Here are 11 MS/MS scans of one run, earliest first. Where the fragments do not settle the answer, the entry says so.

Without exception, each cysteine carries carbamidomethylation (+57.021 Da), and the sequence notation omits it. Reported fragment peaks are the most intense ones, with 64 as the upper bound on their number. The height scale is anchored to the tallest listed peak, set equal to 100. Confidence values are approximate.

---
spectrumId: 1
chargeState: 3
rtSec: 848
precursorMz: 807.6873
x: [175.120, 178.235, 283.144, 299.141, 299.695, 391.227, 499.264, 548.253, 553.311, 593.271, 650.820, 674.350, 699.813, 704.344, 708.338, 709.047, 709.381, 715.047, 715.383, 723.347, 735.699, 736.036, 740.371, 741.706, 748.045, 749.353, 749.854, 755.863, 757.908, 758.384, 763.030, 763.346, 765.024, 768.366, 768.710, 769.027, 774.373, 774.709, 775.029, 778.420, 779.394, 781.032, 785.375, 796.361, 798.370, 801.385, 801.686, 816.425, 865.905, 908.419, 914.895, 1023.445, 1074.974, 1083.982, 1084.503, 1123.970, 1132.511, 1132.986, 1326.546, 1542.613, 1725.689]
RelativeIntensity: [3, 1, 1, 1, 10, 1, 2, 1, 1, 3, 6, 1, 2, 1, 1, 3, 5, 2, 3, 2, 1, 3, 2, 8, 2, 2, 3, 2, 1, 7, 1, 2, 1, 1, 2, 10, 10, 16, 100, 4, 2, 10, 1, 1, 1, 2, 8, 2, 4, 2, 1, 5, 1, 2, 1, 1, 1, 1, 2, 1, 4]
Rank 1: RASYDSVEDSSESENS(+79.97)PVARR (prob. 85%)
PTMs: phosphorylation on S16 | Bonds covered: 8 of 20 | Protein: Protein piccolo (Pclo, Q9QYX7)
Fragment assignments:
| m/z | ion |
|---|---|
| 175.120 | y1 |
| 299.695 | y5++ |
| 391.227 | y7-H3PO4++ |
| 499.264 | y9-H3PO4++ |
| 548.253 | y9++ |
| 593.271 | b5 |
| 650.820 | y12-H3PO4++ |
| 699.813 | y12++ |
| 708.338 | y13-H3PO4++ |
| 775.029 | precursor-H3PO4+++ |
| 801.686 | precursor-H2O+++ |
| 865.905 | y16-H3PO4++ |
| 908.419 | b8 |
| 914.895 | y16++ |
| 1023.445 | b9 |
| 1074.974 | b20-H3PO4++ |
| 1083.982 | y20-H3PO4++ |
| 1123.970 | b20++ |
| 1132.986 | y20++ |
| 1326.546 | b12 |
| 1542.613 | b14 |
| 1725.689 | b16-H3PO4 |

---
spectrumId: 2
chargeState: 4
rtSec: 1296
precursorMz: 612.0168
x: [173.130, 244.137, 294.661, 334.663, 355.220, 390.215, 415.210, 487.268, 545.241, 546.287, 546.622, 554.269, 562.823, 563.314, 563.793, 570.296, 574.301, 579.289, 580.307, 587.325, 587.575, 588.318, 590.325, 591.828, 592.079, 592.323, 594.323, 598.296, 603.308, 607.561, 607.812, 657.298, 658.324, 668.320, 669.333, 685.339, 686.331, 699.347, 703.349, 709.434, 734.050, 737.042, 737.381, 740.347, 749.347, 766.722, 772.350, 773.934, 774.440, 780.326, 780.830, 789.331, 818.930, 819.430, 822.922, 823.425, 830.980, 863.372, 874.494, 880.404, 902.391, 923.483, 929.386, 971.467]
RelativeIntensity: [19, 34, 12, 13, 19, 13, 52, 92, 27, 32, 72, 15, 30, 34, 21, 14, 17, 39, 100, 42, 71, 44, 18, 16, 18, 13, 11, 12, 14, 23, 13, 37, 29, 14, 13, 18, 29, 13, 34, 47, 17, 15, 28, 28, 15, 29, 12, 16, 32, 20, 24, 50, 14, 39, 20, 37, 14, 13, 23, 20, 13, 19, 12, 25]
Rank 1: ERDSGLEDGRES(+79.97)PSFDTPSQR (prob. 85%)
PTMs: phosphorylation on S12 | Bonds covered: 7 of 20 | Protein: Sodium-driven chloride bicarbonate exchanger (Slc4a10, Q5DTL9)
Fragment assignments:
| m/z | ion |
|---|---|
| 244.137 | y4++ |
| 294.661 | y5++ |
| 390.215 | y3 |
| 487.268 | y4 |
| 545.241 | b5 |
| 570.296 | y5-H2O |
| 588.318 | y5 |
| 657.298 | b12-H3PO4++ |
| 658.324 | b6 |
| 685.339 | y6-H2O |
| 686.331 | y6-NH3 |
| 703.349 | y6 |
| 749.347 | b14-H3PO4++ |
| 772.350 | y13++ |
| 789.331 | b14-H2O++ |
| 880.404 | b16-H3PO4++ |
| 902.391 | b8 |
| 929.386 | b16++ |

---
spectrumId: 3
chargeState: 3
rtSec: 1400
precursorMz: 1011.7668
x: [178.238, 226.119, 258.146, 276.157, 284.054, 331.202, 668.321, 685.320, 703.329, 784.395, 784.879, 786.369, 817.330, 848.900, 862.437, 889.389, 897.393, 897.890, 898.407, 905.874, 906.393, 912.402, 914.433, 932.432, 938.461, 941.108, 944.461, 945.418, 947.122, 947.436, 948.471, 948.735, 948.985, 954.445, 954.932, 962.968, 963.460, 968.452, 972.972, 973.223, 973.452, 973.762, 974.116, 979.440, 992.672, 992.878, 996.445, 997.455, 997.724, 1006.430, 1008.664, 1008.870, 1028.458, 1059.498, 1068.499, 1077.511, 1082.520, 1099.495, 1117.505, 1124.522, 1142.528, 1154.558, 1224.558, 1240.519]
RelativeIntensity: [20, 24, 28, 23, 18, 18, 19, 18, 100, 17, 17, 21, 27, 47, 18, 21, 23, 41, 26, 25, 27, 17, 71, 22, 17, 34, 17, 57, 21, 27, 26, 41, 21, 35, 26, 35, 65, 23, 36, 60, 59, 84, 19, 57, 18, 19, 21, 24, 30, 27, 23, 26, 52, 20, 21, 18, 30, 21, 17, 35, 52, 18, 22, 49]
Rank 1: (+42.01)-MEEGGRDKT(+79.97)PVQSQQPSATT(+79.97)PSGADEK (prob. 65%); else (+42.01)-MEEGGRDKTPVQS(+79.97)QQPSATT(+79.97)PSGADEK (prob. 10%); else (+42.01)-MEEGGRDKT(+79.97)PVQSQQPS(+79.97)ATTPSGADEK (prob. 5%)
Fragment assignments for the leading candidate:
| m/z | ion |
|---|---|
| 258.146 | y2-H2O |
| 276.157 | y2 |
| 685.320 | y7-H2O |
| 703.329 | y7 |
| 786.369 | y8-H3PO4 |
| 817.330 | b7 |
| 897.393 | b15++ |
| 897.890 | b15++ isotope |
| 945.418 | b8 |
| 954.445 | y18++ |
| 1028.458 | b9-H3PO4 |
| 1117.505 | y21-H3PO4++ |
| 1142.528 | y12-H3PO4 |
| 1224.558 | b11-H3PO4 |
| 1240.519 | y12 |

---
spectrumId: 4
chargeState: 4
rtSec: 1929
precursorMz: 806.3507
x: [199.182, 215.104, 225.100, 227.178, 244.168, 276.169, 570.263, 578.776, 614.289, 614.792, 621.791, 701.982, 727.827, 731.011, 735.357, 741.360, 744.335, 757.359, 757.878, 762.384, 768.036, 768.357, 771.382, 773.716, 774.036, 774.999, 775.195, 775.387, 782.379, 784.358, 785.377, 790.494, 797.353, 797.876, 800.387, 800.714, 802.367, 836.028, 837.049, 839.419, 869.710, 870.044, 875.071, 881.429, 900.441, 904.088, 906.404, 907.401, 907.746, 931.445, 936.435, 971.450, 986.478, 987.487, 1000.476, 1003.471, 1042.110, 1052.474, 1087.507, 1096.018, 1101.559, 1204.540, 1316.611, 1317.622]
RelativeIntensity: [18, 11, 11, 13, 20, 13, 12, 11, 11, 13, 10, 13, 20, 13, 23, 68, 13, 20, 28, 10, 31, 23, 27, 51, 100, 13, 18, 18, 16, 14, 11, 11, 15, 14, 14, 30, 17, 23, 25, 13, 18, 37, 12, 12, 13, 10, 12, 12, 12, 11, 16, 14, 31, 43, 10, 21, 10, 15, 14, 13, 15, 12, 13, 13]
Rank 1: VDNSSLTGESEPQTRS(+79.97)PDCTHDNPLETR (prob. 80%); else VDNSSLTGESEPQT(+79.97)RSPDCTHDNPLETR (prob. 10%)
Protein: Sodium/potassium-transporting ATPase subunit alpha-3 (Atp1a3, Q6PIC6)
Fragment assignments for the leading candidate:
| m/z | ion |
|---|---|
| 215.104 | b2 |
| 276.169 | y2 |
| 621.791 | y10++ |
| 701.982 | y17+++ |
| 727.827 | y12++ |
| 757.359 | b8-NH3 |
| 836.028 | y21+++ |
| 869.710 | y22+++ |
| 870.044 | y22+++ isotope |
| 907.401 | y23+++ |
| 1003.471 | y17-H3PO4++ |
| 1052.474 | y17++ |
| 1204.540 | y21-H3PO4++ |

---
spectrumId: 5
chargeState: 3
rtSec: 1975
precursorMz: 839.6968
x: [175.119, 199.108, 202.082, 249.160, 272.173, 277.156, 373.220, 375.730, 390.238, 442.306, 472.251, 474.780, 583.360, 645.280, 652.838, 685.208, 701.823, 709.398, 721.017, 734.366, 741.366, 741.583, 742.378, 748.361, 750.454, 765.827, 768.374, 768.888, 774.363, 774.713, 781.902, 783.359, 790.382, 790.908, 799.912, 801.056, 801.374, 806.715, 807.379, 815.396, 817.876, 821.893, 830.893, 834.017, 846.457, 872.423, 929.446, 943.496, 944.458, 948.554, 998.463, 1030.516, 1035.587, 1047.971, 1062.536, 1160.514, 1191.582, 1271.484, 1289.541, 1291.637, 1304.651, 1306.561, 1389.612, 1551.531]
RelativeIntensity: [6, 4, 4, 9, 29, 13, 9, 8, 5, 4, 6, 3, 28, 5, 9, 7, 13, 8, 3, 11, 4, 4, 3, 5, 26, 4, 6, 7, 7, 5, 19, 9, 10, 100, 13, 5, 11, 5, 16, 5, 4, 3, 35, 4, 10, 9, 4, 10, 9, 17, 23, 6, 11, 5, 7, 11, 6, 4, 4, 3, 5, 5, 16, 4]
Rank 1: SNS(+79.97)QCDSHDEEISPTPPNPVVK (prob. 45%); else SNSQCDS(+79.97)HDEEISPTPPNPVVK (prob. 30%); else S(+79.97)NSQCDSHDEEISPTPPNPVVK (prob. 10%)
Protein: cAMP-dependent protein kinase type I-beta regulatory subunit (Prkar1b, P12849)
Fragment assignments for the leading candidate:
| m/z | ion |
|---|---|
| 202.082 | b2 |
| 375.730 | y7++ |
| 442.306 | y4 |
| 474.780 | y9++ |
| 685.208 | b11++ |
| 750.454 | y7 |
| 834.017 | precursor-NH3+++ |
| 948.554 | y9 |
| 1035.587 | y10 |

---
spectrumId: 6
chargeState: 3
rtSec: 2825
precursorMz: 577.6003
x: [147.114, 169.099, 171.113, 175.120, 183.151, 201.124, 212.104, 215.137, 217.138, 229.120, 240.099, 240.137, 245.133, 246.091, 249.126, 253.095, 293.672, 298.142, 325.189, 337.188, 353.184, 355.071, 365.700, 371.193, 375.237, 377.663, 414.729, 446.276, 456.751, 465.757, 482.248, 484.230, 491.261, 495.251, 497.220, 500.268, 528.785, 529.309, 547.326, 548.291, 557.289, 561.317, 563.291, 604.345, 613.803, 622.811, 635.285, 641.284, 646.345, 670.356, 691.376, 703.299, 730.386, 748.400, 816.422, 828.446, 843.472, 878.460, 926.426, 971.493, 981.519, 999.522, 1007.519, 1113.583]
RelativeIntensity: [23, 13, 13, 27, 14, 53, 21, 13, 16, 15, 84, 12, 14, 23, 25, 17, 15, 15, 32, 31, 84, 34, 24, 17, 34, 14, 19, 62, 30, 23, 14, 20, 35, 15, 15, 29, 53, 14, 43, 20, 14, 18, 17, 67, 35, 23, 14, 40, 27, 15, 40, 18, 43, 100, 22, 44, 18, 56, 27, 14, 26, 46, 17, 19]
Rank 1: EQLMNSS(+79.97)LGSGTASLR (prob. 80%); else EQLMNS(+79.97)SLGSGTASLR (prob. 15%); else EQLMNSSLGS(+79.97)GTASLR (prob. 5%)
Protein: Disks large homolog 4 (Dlg4, Q62108)
Fragment assignments for the leading candidate:
| m/z | ion |
|---|---|
| 171.113 | internal LG |
| 175.120 | y1 |
| 201.124 | internal SL |
| 217.138 | internal LM-CO |
| 240.099 | b2-H2O |
| 245.133 | internal LM |
| 246.091 | internal MN |
| 293.672 | y6-H2O++ |
| 337.188 | y7-H2O++ |
| 353.184 | b3-H2O |
| 365.700 | y8-H2O++ |
| 371.193 | b3 |
| 375.237 | y3 |
| 446.276 | y4 |
| 465.757 | y10-H3PO4++ |
| 484.230 | b4-H2O |
| 529.309 | y5-H2O |
| 547.326 | y5 |
| 604.345 | y6 |
| 691.376 | y7 |
| 730.386 | y8-H2O |
| 748.400 | y8 |
| 843.472 | y9-H2O |

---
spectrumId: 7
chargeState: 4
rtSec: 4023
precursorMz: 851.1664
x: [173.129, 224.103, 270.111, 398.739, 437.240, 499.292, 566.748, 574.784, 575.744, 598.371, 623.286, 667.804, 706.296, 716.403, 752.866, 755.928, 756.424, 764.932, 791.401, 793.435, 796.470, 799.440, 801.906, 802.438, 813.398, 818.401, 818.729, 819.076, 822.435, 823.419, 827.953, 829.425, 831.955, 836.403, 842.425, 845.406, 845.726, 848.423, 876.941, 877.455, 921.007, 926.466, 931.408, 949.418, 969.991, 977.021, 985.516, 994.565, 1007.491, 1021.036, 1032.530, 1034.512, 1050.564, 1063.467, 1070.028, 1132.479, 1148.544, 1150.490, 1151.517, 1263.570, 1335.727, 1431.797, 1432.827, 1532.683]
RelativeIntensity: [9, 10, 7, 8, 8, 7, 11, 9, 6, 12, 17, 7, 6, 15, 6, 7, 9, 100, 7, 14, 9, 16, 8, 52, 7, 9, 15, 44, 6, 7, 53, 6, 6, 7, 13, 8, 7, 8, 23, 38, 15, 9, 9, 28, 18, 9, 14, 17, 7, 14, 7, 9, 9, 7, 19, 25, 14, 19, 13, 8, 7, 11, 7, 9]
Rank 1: SPGAFDMSGVGGSLAESVGS(+79.97)PPPAATPTPTPPTRK (prob. 90%)
PTMs: phosphorylation on S20 | Bonds covered: 15 of 34 | Protein: Epsin-1 (Epn1, Q80VP1)
Fragment assignments:
| m/z | ion |
|---|---|
| 224.103 | b3-H2O |
| 398.739 | y7++ |
| 598.371 | y5 |
| 706.296 | b7 |
| 716.403 | y14++ |
| 755.928 | y15-H2O++ |
| 756.424 | y15-NH3++ |
| 764.932 | y15++ |
| 796.470 | y7 |
| 799.440 | y16-H3PO4++ |
| 818.401 | y25+++ |
| 818.729 | y25+++ isotope |
| 827.953 | y17-H3PO4++ |
| 848.423 | y16++ |
| 876.941 | y17++ |
| 921.007 | y19-H3PO4++ |
| 926.466 | y18++ |
| 931.408 | b10-H2O |
| 949.418 | b10 |
| 969.991 | y19++ |
| 985.516 | y20-H3PO4++ |
| 994.565 | y9 |
| 1021.036 | y21-H3PO4++ |
| 1034.512 | y20++ |
| 1063.467 | b12 |
| 1070.028 | y21++ |
| 1132.479 | b13-H2O |
| 1150.490 | b13 |
| 1263.570 | b14 |
| 1431.797 | y14 |
| 1532.683 | b17-H2O |

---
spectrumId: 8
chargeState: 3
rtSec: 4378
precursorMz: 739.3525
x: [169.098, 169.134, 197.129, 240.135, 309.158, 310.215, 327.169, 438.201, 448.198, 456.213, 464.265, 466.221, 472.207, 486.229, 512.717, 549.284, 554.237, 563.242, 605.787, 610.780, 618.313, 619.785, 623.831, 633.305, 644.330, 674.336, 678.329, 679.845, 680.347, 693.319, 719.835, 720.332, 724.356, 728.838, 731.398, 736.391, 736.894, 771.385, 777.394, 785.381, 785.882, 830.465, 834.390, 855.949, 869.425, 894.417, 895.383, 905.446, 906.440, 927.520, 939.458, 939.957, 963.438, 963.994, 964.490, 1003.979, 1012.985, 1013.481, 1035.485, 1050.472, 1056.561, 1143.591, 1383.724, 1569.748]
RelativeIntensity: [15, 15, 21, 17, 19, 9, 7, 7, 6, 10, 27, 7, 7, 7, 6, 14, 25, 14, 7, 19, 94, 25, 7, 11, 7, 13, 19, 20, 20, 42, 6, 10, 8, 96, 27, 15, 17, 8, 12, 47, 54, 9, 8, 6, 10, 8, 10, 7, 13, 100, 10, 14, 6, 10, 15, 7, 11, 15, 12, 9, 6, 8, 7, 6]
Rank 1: ARASLS(+79.97)DLSSLEEVEGMSVR (prob. 50%); else ARAS(+79.97)LSDLSSLEEVEGMSVR (prob. 40%)
Protein: E3 ubiquitin-protein ligase RNF34 (Rnf34, Q99KR6)
Fragment assignments for the leading candidate:
| m/z | ion |
|---|---|
| 549.284 | y5 |
| 618.313 | y11++ |
| 678.329 | y6 |
| 720.332 | b13++ |
| 777.394 | y7 |
| 834.390 | b15++ |
| 894.417 | b8 |
| 906.440 | y8 |
| 963.438 | b9-H2O |
| 1035.485 | y9 |
| 1050.472 | b10-H2O |

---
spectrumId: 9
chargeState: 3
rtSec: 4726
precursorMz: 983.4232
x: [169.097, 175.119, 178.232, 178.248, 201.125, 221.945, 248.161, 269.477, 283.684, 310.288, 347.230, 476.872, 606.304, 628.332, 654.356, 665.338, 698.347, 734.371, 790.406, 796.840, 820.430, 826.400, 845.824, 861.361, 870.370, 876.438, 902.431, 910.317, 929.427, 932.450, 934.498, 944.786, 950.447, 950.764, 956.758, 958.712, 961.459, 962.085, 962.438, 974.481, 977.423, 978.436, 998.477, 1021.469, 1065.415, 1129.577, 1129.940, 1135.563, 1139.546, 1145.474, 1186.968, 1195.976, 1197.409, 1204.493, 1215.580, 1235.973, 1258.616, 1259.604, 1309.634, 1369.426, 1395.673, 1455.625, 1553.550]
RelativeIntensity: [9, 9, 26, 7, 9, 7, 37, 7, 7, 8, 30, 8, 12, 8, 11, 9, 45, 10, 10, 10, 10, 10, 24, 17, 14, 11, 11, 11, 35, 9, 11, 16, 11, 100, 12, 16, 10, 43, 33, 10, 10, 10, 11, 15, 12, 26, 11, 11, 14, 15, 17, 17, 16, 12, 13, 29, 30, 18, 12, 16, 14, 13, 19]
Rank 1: RGS(+79.97)M(+15.99)FYDEDGDLAHEFYEETIVTK (prob. 55%); else RGSM(+15.99)FY(+79.97)DEDGDLAHEFYEETIVTK (prob. 45%)
Protein: Tumor suppressor candidate 2 (Tusc2, Q9WVF8)
Fragment assignments for the leading candidate:
| m/z | ion |
|---|---|
| 201.125 | internal VT |
| 248.161 | y2 |
| 347.230 | y3 |
| 698.347 | y11++ |
| 790.406 | y13++ |
| 796.840 | b14-H3PO4++ |
| 845.824 | b14++ |
| 861.361 | b15-H3PO4++ |
| 876.438 | y15++ |
| 910.317 | b15++ |
| 950.764 | precursor-H3PO4+++ |
| 962.085 | precursor-CH4SO+++ |
| 977.423 | precursor-H2O+++ |
| 998.477 | y17++ |
| 1065.415 | b17++ |
| 1129.577 | y9 |
| 1129.940 | b18++ |
| 1145.474 | b19-H3PO4++ |
| 1195.976 | b20-H3PO4++ |
| 1197.409 | b9 |
| 1235.973 | b20-H2O++ |
| 1258.616 | y10 |
| 1369.426 | b11 |
| 1395.673 | y11 |
| 1553.550 | b13 |

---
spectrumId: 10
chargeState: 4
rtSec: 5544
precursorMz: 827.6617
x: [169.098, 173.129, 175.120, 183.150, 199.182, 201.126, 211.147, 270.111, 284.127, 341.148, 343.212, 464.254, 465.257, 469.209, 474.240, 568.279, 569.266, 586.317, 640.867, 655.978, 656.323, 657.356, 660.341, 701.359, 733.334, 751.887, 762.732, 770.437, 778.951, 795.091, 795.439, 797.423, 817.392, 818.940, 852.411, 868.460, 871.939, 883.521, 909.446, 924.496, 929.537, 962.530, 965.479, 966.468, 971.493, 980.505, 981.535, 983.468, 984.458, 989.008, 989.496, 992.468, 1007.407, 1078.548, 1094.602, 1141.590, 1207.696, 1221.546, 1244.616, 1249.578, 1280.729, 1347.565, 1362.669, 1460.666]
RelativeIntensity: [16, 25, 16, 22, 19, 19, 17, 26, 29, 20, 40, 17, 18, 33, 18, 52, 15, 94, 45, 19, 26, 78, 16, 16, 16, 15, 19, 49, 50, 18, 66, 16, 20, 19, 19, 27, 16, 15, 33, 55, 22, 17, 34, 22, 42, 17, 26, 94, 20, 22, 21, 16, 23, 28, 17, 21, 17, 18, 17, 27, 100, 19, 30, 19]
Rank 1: TLDGEAGS(+79.97)PVGPDALPADGQVPATQLLAGWPAR (prob. 50%); else T(+79.97)LDGEAGSPVGPDALPADGQVPATQLLAGWPAR (prob. 40%)
Protein: Disabled homolog 2-interacting protein (Dab2ip, Q3UHC7)
Fragment assignments for the leading candidate:
| m/z | ion |
|---|---|
| 175.120 | y1 |
| 270.111 | internal GPD |
| 284.127 | internal PDA |
| 341.148 | internal GPDA |
| 343.212 | y3 |
| 469.209 | internal PADGQ |
| 568.279 | internal PADGQV |
| 569.266 | b6-H2O |
| 586.317 | y5 |
| 640.867 | y12++ |
| 657.356 | y6 |
| 770.437 | y7 |
| 883.521 | y8 |
| 909.446 | b10-H3PO4 |
| 924.496 | y18++ |
| 966.468 | b11-H3PO4 |
| 1007.407 | b10 |
| 1094.602 | y10-H2O |
| 1249.578 | b14-H3PO4 |
| 1280.729 | y12 |
| 1347.565 | b14 |
| 1362.669 | b15-H3PO4 |
| 1460.666 | b15 |

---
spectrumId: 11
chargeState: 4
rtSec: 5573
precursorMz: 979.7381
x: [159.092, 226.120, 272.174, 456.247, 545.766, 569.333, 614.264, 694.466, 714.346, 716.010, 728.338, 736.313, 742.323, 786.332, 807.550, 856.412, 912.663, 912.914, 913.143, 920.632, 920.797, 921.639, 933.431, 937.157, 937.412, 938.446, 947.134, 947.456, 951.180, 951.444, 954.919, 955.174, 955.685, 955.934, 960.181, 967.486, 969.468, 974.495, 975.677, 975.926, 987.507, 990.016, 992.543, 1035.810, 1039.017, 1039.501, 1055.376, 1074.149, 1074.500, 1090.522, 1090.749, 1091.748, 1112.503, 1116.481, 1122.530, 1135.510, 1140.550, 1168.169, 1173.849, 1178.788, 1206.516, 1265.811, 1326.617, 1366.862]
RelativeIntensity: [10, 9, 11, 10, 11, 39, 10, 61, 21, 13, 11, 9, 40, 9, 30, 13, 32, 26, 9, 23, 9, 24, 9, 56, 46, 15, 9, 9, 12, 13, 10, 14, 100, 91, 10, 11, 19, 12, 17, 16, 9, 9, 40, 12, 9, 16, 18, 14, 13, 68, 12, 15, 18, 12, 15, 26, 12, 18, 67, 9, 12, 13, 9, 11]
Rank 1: QCEPVQPVTTWEIASLPSTAVTSETLPGSLS(+79.97)PPVEK (prob. 70%); else QCEPVQPVTTWEIASLPSTAVTSETLPGS(+79.97)LSPPVEK (prob. 15%)
Protein: Disks large homolog 1 (Dlg1, Q811D0)
Fragment assignments for the leading candidate:
| m/z | ion |
|---|---|
| 159.092 | imm. W |
| 456.247 | internal PSTAV |
| 545.766 | y10++ |
| 569.333 | y5 |
| 614.264 | b5 |
| 714.346 | internal PVTTWE |
| 742.323 | b6 |
| 938.446 | b8 |
| 990.016 | y20-H3PO4++ |
| 992.543 | y10-H3PO4 |
| 1039.017 | y20++ |
| 1039.501 | b9 |
| 1090.522 | y10 |
| 1122.530 | b10-H2O |
| 1140.550 | b10 |
| 1326.617 | b11 |

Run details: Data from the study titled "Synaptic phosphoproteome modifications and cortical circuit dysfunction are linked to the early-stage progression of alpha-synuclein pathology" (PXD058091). Sampled organism(s): Mus musculus. Digestion protease: trypsin. Mass spectrometer Orbitrap Fusion Lumos, fragmentation HCD.